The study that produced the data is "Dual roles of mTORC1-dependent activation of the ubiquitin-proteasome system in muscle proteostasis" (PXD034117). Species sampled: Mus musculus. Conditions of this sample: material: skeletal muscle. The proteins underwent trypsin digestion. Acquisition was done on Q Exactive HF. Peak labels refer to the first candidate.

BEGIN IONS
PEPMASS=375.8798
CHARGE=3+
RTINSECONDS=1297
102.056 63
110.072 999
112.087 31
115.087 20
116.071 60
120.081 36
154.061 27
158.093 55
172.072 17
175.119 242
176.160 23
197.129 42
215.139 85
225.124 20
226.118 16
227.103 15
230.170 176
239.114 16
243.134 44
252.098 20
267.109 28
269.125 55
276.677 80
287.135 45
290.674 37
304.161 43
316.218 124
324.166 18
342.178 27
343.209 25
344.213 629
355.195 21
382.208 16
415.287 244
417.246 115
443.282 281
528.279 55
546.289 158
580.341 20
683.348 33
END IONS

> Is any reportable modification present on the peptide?
Yes (a TMT 6/10/11-plex tag on the N-terminus).

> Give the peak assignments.
110.072 is imm H, 344.213 is b1, 443.282 is b2, 415.287 is a2, 175.119 is y1, 230.170 is intact tag, 546.289 is y4, 316.218 is a1, 417.246 is y3, 215.139 is EL-CO internal, 102.056 is imm E, 528.279 is y4-H2O, 158.093 is y1-NH3, 287.135 is y2-NH3, 243.134 is EL internal, 304.161 is y2, 290.674 is b3++, 683.348 is y5, 112.087 is imm R-NH3, 267.109 is HE internal, 342.178 is y5++, 355.195 is b4++, 225.124 is EL-H2O internal, 580.341 is b3, 239.114 is HE-CO internal

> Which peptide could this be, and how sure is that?
(tmt)-NVHELER
Reliability: 0.99
Alternative assignments: none

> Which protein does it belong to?
Myosin-14 (Myh14, Q6URW6), residues 1547 to 1553.

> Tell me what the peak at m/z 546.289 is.
Peak at m/z 546.289, assigned y4: the last 4 residues (ELER), charge 1+.